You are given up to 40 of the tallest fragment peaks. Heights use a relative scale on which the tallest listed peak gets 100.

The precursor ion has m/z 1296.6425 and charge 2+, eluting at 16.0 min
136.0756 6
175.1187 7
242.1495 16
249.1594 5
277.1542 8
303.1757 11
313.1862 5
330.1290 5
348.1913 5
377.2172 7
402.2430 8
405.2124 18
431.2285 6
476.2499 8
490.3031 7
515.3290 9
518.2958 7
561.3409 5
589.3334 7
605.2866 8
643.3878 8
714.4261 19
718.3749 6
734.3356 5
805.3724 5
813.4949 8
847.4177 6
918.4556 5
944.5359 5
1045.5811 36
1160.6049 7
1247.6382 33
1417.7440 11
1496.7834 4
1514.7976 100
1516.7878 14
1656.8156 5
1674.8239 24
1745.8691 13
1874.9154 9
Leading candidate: GAIYLAEEAC[Carbamidomethyl]PGISDTMVAQLVQR
Confidence: 0.99
Mods: carbamidomethylation on C10
Calculated mass: 2591.2724 Da
Precursor error: -0.7 ppm
Explained intensity: 91%
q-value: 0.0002
Stretches of unproven order: G1-I3, G12-I13
Matched peaks:
imm(Y): 136.0756
y1: 175.1187
b3: 242.1495
int IY-CO: 249.1594
int IY: 277.1542
y2: 303.1757
int AQL: 313.1862
int AEE: 330.1290
int AIY: 348.1913
a4: 377.2172
y3: 402.2430
b4: 405.2124
a5: 490.3031
y4: 515.3290
b5: 518.2958
a6: 561.3409
b6: 589.3334
y5: 643.3878
y6: 714.4261
b7: 718.3749
y7: 813.4949
b8: 847.4177
b9: 918.4556
y8: 944.5359
y9: 1045.5811
y10: 1160.6049
y11: 1247.6382
y13: 1417.7440
y14-H2O: 1496.7834
y14: 1514.7976
y15-H2O: 1656.8156
y15: 1674.8239
y16: 1745.8691
y17: 1874.9154

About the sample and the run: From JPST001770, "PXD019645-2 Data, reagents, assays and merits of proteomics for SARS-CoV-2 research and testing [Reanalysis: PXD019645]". The proteins had been digested by trypsin. Analysis was carried out on Orbitrap Fusion Lumos.